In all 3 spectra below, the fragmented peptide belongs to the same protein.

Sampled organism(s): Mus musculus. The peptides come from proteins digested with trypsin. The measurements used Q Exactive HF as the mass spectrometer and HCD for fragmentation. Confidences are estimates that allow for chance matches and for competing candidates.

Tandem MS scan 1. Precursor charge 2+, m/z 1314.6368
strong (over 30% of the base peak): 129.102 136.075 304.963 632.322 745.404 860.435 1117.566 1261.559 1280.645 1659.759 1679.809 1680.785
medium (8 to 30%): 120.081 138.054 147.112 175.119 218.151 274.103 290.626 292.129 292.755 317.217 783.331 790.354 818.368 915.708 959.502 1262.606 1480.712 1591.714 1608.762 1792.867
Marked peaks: 147.112 [y1 +K]; 218.151 [y2 +A]; 317.217 [y3 +V]; 632.322 [y6 +GEE]; 745.404 [y7 +I]; 860.435 [y8 +D]; 959.502 [y9 +V]; 1117.566 [y11 +GT]; 1280.645 [y12 +Y]; 1480.712 [y14 +AE]; 1608.762 [y15 +Q]; 1679.809 [y16 +A]; 1792.867 [y17 +I]; 129.102 [y1-H2O]; 1262.606 [y12-H2O]; 818.368 [b8-H2O]; 274.103 [int. DGT]; 292.129 [int. YQ]; 136.075 [immonium Y]
Peptide matches:
* ATYQDGTVIAQAEYGTVDIGEEVAK (90%)

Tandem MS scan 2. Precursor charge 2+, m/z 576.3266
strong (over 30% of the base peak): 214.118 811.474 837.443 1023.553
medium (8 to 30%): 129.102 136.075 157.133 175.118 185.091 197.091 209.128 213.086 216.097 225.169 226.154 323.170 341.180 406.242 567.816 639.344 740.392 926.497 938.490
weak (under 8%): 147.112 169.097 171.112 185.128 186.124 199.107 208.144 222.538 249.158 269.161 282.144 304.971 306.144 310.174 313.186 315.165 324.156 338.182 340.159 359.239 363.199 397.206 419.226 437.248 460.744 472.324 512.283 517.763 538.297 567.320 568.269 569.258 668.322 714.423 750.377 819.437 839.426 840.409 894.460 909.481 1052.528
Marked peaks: 175.118 [y1 +R]; 359.239 [y3 +AL]; 472.324 [y4 +L]; 714.423 [y6 +NQ]; 811.474 [y7 +P]; 406.242 [y7++]; 926.497 [y8 +D]; 1023.553 [y9 +P]; 512.283 [y9++]; 226.154 [b2 +KP]; 341.180 [b3 +D]; 909.481 [y8-NH3]; 208.144 [b2-H2O]; 209.128 [b2-NH3]; 323.170 [b3-H2O]; 324.156 [b3-NH3]; 313.186 [a3]; 567.320 [precursor-H2O++]; 567.816 [precursor-NH3++]; 157.133 [int. LA-CO]; 185.091 [int. PD-CO]; 185.128 [int. LA]; 213.086 [int. PD]; 340.159 [int. PNQ]
Peptide matches:
* KPDPNQLALR (99%)
Probable second peptide in the scan: VNTPTTTVYR, 2+, precursor 576.30. Ions: 214.118 [b2]; 315.165 [b3]; 338.182 [y2]; 437.248 [y3]; 538.297 [y4]; 639.344 [y5]; 740.392 [y6]; 837.443 [y7]; 938.490 [y8]; 1052.528 [y9]

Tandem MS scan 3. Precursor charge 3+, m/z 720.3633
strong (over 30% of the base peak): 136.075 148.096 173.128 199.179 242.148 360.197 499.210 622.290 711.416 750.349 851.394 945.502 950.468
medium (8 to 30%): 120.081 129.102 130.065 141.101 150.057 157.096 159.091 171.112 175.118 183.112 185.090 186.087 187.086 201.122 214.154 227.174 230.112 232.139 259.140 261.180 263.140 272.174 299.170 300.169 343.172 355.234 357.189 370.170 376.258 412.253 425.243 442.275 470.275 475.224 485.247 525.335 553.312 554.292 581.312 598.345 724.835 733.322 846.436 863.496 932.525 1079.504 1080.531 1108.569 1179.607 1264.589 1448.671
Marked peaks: 175.118 [y1 +R]; 232.139 [y2 +G]; 360.197 [y3 +Q]; 475.224 [y4 +D]; 622.290 [y5 +F]; 750.349 [y6 +Q]; 851.394 [y7 +T]; 950.468 [y8 +V]; 1079.504 [y9 +E]; 1264.589 [y11 +GQ]; 1448.671 [y13 +PS]; 724.835 [y13++]; 300.169 [b2 +LW]; 357.189 [b3 +G]; 470.275 [b4 +L]; 711.416 [b6 +QI]; 343.172 [y3-NH3]; 733.322 [y6-NH3]; 581.312 [b5-NH3]; 272.174 [a2]; 157.096 [int. PS-CO]; 171.112 [int. GL]; 173.128 [int. VT-CO]; 183.112 [int. VT-H2O]; 185.090 [int. PS]; 186.087 [int. GQ]; 201.122 [int. VT]; 214.154 [int. LQ-CO]; 230.112 [int. TQ]; 242.148 [int. LQ]; 299.170 [int. GLQ]; 355.234 [int. LQI]; 370.170 [int. PSGQ]; 412.253 [int. GLQI]; 485.247 [int. WGLQ]; 499.210 [int. PSGQE]; 120.081 [immonium F]; 159.091 [immonium W]
Peptide matches:
* LWGLQIPSGQEVTQFDQGR (99%)

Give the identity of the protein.
Serine/threonine-protein kinase 31 (Stk31, Q99MW1).

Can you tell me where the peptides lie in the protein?
LWGLQIPSGQEVTQFDQGR (145-163), ATYQDGTVIAQAEYGTVDIGEEVAK (181-205), KPDPNQLALR (225-234).

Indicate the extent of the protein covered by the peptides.
54 of 1018 residues, which is 5%.